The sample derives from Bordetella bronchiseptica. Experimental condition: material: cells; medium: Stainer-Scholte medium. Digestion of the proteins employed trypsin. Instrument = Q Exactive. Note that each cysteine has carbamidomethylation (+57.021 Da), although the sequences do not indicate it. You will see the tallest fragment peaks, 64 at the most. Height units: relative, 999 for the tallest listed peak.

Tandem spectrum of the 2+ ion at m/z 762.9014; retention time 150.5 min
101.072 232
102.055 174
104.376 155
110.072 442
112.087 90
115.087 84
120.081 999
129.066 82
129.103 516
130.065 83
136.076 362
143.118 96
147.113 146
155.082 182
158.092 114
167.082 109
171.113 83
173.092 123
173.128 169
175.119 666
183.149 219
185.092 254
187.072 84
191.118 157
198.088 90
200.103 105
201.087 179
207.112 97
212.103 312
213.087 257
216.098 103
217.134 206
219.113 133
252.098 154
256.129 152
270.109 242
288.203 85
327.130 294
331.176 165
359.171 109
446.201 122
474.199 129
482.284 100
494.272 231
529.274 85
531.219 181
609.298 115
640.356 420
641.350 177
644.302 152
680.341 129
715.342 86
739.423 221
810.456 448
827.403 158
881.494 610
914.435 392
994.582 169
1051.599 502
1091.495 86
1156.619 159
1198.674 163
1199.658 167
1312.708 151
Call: DPGGFGLAAVGTGHLR 99%
Chemical formula: C67H105N21O20
Monoisotopic mass: 1523.7845 Da
Intensity explained: 60%
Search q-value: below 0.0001
Precursor neutral mass: 1523.788 Da
Order not shown by the fragments: D1-P2, G11-T12, G13-H14
Peak assignments:
y1	175.119
y2	288.203
y4	482.284
y6	640.356
y7	739.423
y8	810.456
y9	881.494
y10	994.582
y11	1051.599
y12	1198.674
y14	1312.708
b2	213.087
b3	270.109
b4	327.130
b5	474.199
b6	531.219
b7	644.302
b8	715.342
y1-NH3	158.092
b3-H2O	252.098
a2	185.092
a5	446.201
int GL-CO	143.118
int PG	155.082
int GL	171.113
int GTG-H2O	198.088
int PGG	212.103
int GTG	216.098
int PGGF	359.171
int PGGFGL	529.274
Imm-H	110.072
Imm-R-NH3	112.087
Imm-F	120.081